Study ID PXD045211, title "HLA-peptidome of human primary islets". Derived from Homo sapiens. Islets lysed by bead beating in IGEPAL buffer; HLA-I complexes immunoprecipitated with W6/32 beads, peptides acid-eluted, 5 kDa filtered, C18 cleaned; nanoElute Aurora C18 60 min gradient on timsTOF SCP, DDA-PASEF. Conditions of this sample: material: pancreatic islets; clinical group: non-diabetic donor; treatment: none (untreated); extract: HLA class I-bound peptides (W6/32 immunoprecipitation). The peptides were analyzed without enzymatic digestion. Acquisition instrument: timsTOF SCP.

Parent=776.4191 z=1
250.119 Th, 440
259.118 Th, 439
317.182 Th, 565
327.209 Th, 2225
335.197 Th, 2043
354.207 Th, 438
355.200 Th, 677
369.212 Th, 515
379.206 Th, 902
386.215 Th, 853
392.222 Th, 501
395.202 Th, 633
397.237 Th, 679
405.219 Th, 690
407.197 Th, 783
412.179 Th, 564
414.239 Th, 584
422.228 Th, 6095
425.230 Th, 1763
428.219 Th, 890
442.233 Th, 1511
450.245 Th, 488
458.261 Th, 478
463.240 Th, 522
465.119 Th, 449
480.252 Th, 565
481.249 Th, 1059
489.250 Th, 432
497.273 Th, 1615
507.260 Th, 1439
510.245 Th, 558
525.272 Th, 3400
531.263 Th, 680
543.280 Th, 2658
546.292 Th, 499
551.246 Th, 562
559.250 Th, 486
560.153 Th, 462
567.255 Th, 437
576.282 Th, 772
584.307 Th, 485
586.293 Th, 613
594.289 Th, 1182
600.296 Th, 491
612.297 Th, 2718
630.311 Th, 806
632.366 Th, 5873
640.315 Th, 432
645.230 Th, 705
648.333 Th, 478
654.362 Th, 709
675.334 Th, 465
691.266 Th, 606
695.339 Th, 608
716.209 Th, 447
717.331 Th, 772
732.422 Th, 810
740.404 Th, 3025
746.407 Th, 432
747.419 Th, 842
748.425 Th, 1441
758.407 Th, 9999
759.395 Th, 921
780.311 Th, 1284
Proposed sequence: SGPISTSK (99%)
PTMs: none
Formula: C32H57N9O13
Explained intensity: 52%
Bond coverage: 5 of 7
Source protein: Cytospin-A (SPECC1L, Q69YQ0)
Residues whose order the peaks leave open: S1-G2, P3-I4
Ions assigned:
250.119 Th, 440 (none)
259.118 Th, 439 (none)
317.182 Th, 565 (y3-H2O)
327.209 Th, 2225 (a4)
335.197 Th, 2043 (y3)
354.207 Th, 438 (none)
355.200 Th, 677 (b4)
369.212 Th, 515 (none)
379.206 Th, 902 (none)
386.215 Th, 853 (none)
392.222 Th, 501 (none)
395.202 Th, 633 (none)
397.237 Th, 679 (none)
405.219 Th, 690 (none)
407.197 Th, 783 (none)
412.179 Th, 564 (none)
414.239 Th, 584 (a5)
422.228 Th, 6095 (y4)
425.230 Th, 1763 (none)
428.219 Th, 890 (none)
442.233 Th, 1511 (b5)
450.245 Th, 488 (none)
458.261 Th, 478 (none)
463.240 Th, 522 (none)
465.119 Th, 449 (none)
480.252 Th, 565 (none)
481.249 Th, 1059 (none)
489.250 Th, 432 (none)
497.273 Th, 1615 (none)
507.260 Th, 1439 (none)
510.245 Th, 558 (none)
525.272 Th, 3400 (b6-H2O)
531.263 Th, 680 (none)
543.280 Th, 2658 (b6)
546.292 Th, 499 (none)
551.246 Th, 562 (none)
559.250 Th, 486 (none)
560.153 Th, 462 (none)
567.255 Th, 437 (none)
576.282 Th, 772 (none)
584.307 Th, 485 (none)
586.293 Th, 613 (none)
594.289 Th, 1182 (none)
600.296 Th, 491 (none)
612.297 Th, 2718 (b7-H2O)
630.311 Th, 806 (b7)
632.366 Th, 5873 (y6)
640.315 Th, 432 (none)
645.230 Th, 705 (none)
648.333 Th, 478 (none)
654.362 Th, 709 (none)
675.334 Th, 465 (none)
691.266 Th, 606 (none)
695.339 Th, 608 (none)
716.209 Th, 447 (none)
717.331 Th, 772 (none)
732.422 Th, 810 (none)
740.404 Th, 3025 (none)
746.407 Th, 432 (none)
747.419 Th, 842 (none)
748.425 Th, 1441 (none)
758.407 Th, 9999 (p-H2O)
759.395 Th, 921 (p-NH3)
780.311 Th, 1284 (none)